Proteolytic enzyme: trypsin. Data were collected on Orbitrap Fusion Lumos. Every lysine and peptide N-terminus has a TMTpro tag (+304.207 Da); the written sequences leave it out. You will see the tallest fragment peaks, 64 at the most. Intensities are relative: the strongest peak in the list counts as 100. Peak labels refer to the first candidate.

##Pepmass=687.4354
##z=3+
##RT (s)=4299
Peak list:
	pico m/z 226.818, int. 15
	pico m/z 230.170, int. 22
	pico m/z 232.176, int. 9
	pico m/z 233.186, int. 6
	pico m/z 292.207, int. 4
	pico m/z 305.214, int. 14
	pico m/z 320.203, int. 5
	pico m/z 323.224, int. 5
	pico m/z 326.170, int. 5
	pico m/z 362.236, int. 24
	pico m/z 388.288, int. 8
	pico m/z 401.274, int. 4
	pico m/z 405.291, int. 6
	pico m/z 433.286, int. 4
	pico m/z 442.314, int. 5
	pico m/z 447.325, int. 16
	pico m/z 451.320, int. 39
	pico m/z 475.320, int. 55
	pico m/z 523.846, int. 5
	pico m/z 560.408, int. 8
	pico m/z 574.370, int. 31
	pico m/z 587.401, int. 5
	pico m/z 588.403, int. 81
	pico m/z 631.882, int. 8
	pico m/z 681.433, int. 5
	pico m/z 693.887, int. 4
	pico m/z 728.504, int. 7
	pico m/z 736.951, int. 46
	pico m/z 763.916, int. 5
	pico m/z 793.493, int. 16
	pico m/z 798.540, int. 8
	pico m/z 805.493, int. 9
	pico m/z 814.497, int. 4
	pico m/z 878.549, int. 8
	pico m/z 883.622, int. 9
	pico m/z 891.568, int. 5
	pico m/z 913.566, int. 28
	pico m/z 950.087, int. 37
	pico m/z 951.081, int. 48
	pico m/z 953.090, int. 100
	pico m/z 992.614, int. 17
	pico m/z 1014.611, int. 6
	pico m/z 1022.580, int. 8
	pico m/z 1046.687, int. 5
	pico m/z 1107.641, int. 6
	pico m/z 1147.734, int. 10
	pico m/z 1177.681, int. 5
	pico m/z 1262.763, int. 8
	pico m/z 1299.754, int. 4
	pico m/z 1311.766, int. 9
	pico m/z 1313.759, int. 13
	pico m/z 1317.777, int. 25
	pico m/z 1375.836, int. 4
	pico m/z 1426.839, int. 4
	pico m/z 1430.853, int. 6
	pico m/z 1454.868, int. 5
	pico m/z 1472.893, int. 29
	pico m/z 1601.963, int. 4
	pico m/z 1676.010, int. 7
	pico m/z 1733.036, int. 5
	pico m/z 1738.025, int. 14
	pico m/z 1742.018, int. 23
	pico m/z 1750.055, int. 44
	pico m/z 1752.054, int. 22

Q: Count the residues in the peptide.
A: Its length is 10 residues.

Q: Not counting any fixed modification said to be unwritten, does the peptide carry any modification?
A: No, none to report.

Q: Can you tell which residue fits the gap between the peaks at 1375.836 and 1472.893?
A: The two peaks differ by 97.057; this matches proline (P), residue mass 97.053.

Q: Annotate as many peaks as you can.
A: 451.320 is y1 +K | 883.622 is y2 +K | 442.314 is y2++ | 1046.687 is y3 +Y | 523.846 is y3++ | 1147.734 is y4 +T | 574.370 is y4++ | 1262.763 is y5 +D | 631.882 is y5++ | 1375.836 is y6 +I | 1472.893 is y7 +P | 736.951 is y7++ | 793.493 is y8++ +L | 362.236 is b1 +G | 475.320 is b2 +I | 588.403 is b3 +L | 798.540 is b5 +PI | 913.566 is b6 +D | 1014.611 is b7 +T | 1177.681 is b8 +Y | 805.493 is b9++ +K | 447.325 is a2 | 560.408 is a3 | 681.433 is precursor-H2O+++ | 326.170 is int(PID) | 1022.580 is int(PIDTYK) | 305.214 is intact tag

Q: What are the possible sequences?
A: {"GILPIDTYKK": "99%"}

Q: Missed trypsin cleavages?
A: The enzyme failed to cut after K9, giving a count of 1.

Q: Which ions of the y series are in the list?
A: y1, y2, y3, y4, y5, y6, y7 and y8.

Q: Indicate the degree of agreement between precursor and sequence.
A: Error in ppm: -0.9 (calculated m/z 687.4360).